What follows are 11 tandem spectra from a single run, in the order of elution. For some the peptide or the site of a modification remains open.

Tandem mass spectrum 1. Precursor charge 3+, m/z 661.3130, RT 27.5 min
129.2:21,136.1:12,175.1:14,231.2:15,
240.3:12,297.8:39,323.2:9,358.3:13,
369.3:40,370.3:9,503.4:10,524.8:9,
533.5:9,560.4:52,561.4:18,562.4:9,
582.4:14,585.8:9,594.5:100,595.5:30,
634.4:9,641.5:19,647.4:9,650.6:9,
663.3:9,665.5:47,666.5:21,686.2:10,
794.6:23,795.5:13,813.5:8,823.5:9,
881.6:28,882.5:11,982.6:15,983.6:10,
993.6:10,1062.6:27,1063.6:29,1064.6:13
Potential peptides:
- QKTPGN[Deamidated]GDGGSTSEAPQPPR - strong
Modified residues: deamidation on N6; Elemental formula: C80H128N26O33; Matched intensity: 60%; Cleavages seen: 9 of 19; Protein match: Mortality factor 4-like protein 2 (MORF4L2, Q15014)
Peak labels:
594.5,y5
665.5,y6
369.3,y3
297.8,y5 2+
595.5,y5 iso1
881.6,y8
794.6,y7
129.2,b2 2+
666.5,y6 iso1
982.6,y9
175.1,y1
795.5,y7 iso1
358.3,b3
240.3,b2-NH3
882.5,y8 iso1
983.6,y9 iso1
585.8,b13-H2O 2+
370.3,y3 iso1
647.4,y6-H2O

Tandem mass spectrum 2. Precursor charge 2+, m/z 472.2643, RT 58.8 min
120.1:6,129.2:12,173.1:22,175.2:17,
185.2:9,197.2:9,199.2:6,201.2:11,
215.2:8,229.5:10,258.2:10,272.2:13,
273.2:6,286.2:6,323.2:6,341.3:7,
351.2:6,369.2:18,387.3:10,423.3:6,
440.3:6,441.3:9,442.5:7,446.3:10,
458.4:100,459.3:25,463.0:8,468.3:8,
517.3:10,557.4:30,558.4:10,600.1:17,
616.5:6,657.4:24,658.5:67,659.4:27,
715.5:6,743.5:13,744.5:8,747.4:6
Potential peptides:
- ARITDTIGP - very strong
Modified residues: none; Elemental formula: C40H70N12O14; Matched intensity: 36%; Cleavages seen: 4 of 8; Protein match: BMP-2-inducible protein kinase (BMP2K, Q9NSY1)
Peak labels:
658.5,b6
557.4,b5
659.4,b6 iso1
173.1,y2
369.2,y4-H2O
743.5,a7
558.4,b5 iso1
387.3,y4
341.3,b3
323.2,b3-H2O
286.2,y3

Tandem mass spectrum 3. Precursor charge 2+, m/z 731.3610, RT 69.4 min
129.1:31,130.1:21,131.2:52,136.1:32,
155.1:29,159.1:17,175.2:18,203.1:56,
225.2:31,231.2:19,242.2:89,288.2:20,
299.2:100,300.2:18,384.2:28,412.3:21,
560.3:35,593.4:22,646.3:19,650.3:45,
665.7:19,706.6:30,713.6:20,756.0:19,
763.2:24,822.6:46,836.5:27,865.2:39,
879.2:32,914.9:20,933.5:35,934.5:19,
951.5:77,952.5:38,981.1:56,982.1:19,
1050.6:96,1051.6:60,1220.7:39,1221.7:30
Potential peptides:
- LQGIVS[+27.9949]WGSGCAQK - weak
Peak labels:
299.2,b3
1050.6,y10
242.2,b2
951.5,y9
1051.6,y10 iso1
650.3,y7
1220.7,y12
952.5,y9 iso1
225.2,b2-NH3
129.1,y1-H2O
1221.7,y12 iso1
836.5,y8
593.4,y6
412.3,b4
159.1,imm(W)

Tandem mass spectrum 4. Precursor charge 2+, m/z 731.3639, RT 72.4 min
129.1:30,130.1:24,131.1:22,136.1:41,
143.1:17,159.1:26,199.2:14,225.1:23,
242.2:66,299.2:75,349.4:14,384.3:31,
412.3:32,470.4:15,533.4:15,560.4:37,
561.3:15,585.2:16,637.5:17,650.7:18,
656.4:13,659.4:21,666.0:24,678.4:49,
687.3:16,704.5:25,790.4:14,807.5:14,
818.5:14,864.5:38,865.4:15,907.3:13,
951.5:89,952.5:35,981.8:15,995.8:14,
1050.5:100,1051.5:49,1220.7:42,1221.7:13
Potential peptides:
- LQGIVSWGS[+27.9949]GCAQK - very weak
Peak labels:
1050.5,y10
951.5,y9
299.2,b3
242.2,b2
678.4,y7
1051.5,y10 iso1
1220.7,y12
864.5,y8
952.5,y9 iso1
412.3,b4
129.1,y1-H2O
159.1,imm(W)
666.0,y13-H2O 2+
225.1,b2-NH3
865.4,y8 iso1
1221.7,y12 iso1

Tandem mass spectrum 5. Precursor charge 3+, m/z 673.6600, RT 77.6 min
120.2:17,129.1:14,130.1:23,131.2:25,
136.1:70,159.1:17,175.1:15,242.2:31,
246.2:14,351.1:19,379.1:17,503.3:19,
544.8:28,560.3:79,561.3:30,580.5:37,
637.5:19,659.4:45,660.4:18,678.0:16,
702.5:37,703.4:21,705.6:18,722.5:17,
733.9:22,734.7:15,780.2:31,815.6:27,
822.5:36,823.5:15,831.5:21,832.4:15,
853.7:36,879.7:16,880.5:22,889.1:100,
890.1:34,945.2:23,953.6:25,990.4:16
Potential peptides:
- LQAFGFCEYKEPESTLR via the M+1 peak - moderate
Peak labels:
889.1,y15 2+
136.1,imm(Y)
702.5,y6
853.7,y14 2+
780.2,y13 2+
242.2,b2
815.6,b14 2+
703.4,y6 iso1
831.5,y7
120.2,imm(F)
678.0,y11 2+
175.1,y1

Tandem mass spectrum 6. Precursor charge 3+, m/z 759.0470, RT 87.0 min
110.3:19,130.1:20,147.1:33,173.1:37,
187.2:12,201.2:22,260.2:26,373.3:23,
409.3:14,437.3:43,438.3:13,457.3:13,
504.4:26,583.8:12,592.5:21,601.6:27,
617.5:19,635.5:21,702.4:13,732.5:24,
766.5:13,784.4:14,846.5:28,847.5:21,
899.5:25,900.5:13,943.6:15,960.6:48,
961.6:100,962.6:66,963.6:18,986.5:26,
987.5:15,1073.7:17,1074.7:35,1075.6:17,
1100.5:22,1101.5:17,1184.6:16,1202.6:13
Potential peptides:
- [Formyl]-TETQEKNTLPTKETIEQEK - very weak
Peak labels:
960.6,b8
147.1,y1
373.3,b6 2+
130.1,b1
617.5,b5
1073.7,b9 or y18 2+
943.6,b8-NH3
1202.6,y10

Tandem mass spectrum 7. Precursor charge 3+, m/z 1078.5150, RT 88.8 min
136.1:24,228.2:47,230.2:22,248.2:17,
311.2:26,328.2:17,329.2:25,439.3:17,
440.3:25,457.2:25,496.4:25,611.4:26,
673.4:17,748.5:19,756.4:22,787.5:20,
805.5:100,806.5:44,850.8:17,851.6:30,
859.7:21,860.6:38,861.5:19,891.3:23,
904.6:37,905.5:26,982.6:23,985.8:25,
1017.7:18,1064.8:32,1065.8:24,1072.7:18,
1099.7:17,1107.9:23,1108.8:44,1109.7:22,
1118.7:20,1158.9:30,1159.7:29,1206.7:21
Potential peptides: unassigned

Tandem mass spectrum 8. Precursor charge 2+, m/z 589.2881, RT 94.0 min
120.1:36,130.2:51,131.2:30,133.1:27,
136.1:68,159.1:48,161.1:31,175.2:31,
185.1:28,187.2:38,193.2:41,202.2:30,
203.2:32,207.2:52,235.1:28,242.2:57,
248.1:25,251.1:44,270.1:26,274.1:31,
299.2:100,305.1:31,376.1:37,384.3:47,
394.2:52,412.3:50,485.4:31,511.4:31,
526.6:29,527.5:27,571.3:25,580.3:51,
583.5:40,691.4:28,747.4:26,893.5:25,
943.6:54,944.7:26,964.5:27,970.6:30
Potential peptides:
- LQGIVSWGSGCA - strong
Protein match: Serine protease 1 (PRSS1, P00760)
Peak labels:
299.2,b3
242.2,b2
394.2,y5
412.3,b4
159.1,imm(W)
384.3,a4
193.2,y2
175.2,y2-H2O
511.4,b5

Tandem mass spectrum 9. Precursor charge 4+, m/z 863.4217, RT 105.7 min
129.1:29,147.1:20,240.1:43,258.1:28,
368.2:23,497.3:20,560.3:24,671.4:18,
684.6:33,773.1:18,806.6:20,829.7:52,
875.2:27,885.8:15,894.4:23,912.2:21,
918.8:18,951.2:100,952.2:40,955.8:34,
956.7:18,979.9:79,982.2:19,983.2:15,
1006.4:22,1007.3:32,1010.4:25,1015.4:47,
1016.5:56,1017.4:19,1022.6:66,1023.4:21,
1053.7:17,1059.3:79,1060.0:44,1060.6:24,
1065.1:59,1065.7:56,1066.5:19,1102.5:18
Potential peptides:
- EQQEAIEHIDEVQNEIDRLNEQASEEILK via the M+1 peak - very weak
- EQQEAIEHIDEVQNEIDRLN[Deamidated]EQASEEILK - very weak
- EQQEAIEHIDEVQN[Deamidated]EIDRLNEQASEEILK - very weak
- EQQEAIEHIDEVQNEIDRLNEQ[Deamidated]ASEEILK - very weak
Peak labels for the first candidate:
951.2,y16 2+
1022.6,y26 3+
829.7,y14 2+
1015.4,y17 2+
240.1,b2-H2O
955.8,y24 3+
129.1,y1-H2O
258.1,b2
1060.6,b9-H2O
894.4,y15 2+
368.2,b3-H2O
497.3,b4-H2O
147.1,y1
773.1,y13 2+

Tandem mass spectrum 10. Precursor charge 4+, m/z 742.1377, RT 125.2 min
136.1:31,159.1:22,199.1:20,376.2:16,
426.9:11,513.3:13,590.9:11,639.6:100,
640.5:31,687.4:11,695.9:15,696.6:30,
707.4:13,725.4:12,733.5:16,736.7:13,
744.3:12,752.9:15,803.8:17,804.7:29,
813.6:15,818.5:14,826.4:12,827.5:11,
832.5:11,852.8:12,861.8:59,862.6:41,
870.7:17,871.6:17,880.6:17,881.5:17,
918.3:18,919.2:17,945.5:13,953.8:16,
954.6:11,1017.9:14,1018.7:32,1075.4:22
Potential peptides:
- DGN[+0.9840]ASGTTLLEALDCILPPTRPTDKPLR - weak
Peak labels:
639.6,y11 2+
861.8,y15 2+
918.3,y16 2+
803.8,y14 2+
953.8,y17 2+
695.9,y12 2+
818.5,b9
1017.9,y18 2+
513.3,y4
826.4,y7
590.9,y10 2+

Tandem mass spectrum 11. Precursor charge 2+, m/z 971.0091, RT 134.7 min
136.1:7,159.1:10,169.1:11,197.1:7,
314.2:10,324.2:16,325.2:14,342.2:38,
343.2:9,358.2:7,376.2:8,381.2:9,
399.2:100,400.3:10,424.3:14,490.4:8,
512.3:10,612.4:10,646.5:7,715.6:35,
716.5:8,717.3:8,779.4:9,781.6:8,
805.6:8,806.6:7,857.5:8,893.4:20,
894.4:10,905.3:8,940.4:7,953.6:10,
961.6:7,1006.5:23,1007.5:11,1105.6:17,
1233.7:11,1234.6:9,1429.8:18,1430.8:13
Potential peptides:
- [+27.9949]-ISLGLPVGAVINCADNTGAK - very weak
Peak labels:
399.2,b4
342.2,b3
715.6,y15 2+
1006.5,y10
893.4,y9
1429.8,y15
1105.6,y11
324.2,b3-H2O
1430.8,y15 iso1
1233.7,y13
1007.5,y10 iso1
400.3,b4 iso1
894.4,y9 iso1
314.2,a3
512.3,b5
381.2,b4-H2O
1234.6,y13 iso1
779.4,y8
376.2,y4
490.4,y5
358.2,y4-H2O

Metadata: Material from Homo sapiens was analysed. The sample: strain: HEK-293T/17; material: cells, whole-cell extract; extract: streptavidin affinity purification, on-bead tryptic digest. Enzyme used for proteolysis: trypsin. Acquisition: HCD on Orbitrap Fusion. Fragment tolerance: 0.5 m/z.